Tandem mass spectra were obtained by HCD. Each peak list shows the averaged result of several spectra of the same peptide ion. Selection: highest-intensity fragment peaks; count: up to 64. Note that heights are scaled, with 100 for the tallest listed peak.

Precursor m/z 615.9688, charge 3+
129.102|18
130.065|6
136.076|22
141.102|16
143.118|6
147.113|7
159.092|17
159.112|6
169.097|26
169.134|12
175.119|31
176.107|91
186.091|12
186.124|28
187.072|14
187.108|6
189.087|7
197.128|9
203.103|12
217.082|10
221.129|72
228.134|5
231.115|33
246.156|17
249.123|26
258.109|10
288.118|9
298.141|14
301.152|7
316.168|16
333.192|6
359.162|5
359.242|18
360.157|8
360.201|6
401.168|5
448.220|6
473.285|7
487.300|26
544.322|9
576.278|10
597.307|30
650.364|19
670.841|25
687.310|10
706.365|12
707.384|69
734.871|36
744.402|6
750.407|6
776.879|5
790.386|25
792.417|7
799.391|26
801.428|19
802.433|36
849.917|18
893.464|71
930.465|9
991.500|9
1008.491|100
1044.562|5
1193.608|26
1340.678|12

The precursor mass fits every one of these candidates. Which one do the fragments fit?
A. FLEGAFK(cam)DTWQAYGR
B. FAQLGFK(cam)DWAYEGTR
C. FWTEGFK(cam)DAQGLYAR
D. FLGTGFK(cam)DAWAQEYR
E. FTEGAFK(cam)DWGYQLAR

It is E, FTEGAFK(cam)DWGYQLAR. Matched b and y ions: 2 for A, 3 for B, 6 for C, 3 for D and 17 for E.

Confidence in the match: firm, 98%
Fragment annotation:
m/z 175.119: y1
m/z 246.156: y2
m/z 359.242: y3
m/z 487.300: y4
m/z 650.364: y5
m/z 707.384: y6
m/z 893.464: y7
m/z 1008.491: y8
m/z 1193.608: y9
m/z 597.307: y9 2+
m/z 1340.678: y10
m/z 670.841: y10 2+
m/z 706.365: y11 2+
m/z 734.871: y12 2+
m/z 799.391: y13 2+
m/z 849.917: y14 2+
m/z 249.123: b2
m/z 790.386: y13-H2O 2+
m/z 231.115: b2-H2O
m/z 360.157: b3-H2O
m/z 221.129: a2
m/z 187.072: internal EG
m/z 258.109: internal EGA
m/z 288.118: internal TEG
m/z 301.152: internal K(cam)D
m/z 333.192: internal FK(cam)
m/z 359.162: internal TEGA
m/z 448.220: internal FK(cam)D
m/z 136.076: imm(Y)
m/z 159.092: imm(W)